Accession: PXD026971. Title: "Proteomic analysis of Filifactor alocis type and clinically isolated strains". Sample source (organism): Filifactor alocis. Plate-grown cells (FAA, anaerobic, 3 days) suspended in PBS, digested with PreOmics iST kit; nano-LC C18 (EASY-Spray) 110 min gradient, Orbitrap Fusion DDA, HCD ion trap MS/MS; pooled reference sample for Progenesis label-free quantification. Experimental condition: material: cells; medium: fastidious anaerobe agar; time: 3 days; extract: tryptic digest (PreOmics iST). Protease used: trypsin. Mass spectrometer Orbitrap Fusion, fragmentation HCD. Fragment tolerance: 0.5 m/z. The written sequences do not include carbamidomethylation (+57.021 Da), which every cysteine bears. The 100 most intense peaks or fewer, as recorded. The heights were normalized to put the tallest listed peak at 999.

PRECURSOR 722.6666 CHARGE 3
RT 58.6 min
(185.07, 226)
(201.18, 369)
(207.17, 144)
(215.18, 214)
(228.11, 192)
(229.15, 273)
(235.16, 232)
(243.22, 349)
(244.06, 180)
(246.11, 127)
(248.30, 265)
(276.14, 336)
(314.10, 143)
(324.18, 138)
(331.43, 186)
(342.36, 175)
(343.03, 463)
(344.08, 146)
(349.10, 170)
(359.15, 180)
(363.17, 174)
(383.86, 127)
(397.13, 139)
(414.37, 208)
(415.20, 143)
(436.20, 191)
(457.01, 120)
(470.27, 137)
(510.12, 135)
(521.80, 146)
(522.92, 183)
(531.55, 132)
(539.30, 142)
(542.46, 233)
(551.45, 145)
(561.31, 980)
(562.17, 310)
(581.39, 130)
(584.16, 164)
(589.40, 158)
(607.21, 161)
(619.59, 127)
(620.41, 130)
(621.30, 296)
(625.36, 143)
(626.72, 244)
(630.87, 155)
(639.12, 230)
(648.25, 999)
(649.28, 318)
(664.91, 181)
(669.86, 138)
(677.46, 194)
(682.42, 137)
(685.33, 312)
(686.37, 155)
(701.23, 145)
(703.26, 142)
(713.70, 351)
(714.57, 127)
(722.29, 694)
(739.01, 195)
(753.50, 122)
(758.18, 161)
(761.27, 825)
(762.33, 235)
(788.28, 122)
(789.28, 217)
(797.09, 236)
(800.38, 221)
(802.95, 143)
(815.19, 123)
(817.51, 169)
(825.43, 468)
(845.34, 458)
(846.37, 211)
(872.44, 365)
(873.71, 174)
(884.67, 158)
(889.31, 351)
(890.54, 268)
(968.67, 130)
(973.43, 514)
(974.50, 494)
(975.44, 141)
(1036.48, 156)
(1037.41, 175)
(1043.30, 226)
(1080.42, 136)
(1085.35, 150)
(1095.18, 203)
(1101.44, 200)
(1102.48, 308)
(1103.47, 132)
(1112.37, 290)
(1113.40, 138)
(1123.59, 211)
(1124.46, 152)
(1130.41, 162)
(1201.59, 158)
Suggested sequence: VENVNEDNESFQLSPSETK (confidence 0.99)
Molecular formula: C90H140N24O38
Monoisotopic mass: 2164.9760 Da
Mass error: +0.9 ppm
Matched intensity: 32%
Bonds covered: 12 of 18
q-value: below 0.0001
Source protein: Copper amine oxidase domain protein (HMPREF0389_01545, D6GTV6)
Taxon: Filifactor alocis
Neutral mass: 2164.978 Da
Fragment matches: a2 201.18, b2 229.15, y2 248.30, b3 343.03, y3-18 359.15, y5 561.31, y5 M+1 562.17, y11(2+) 626.72, y6 648.25, y6 M+1 649.28, b6 685.33, b6 M+1 686.37, b12(2+) 703.26, y7 761.27, y7 M+1 762.33, b7 800.38, y8 889.31, y9 1036.48, b9 1043.30, y10 1123.59, y10 M+1 1124.46, b10 1130.41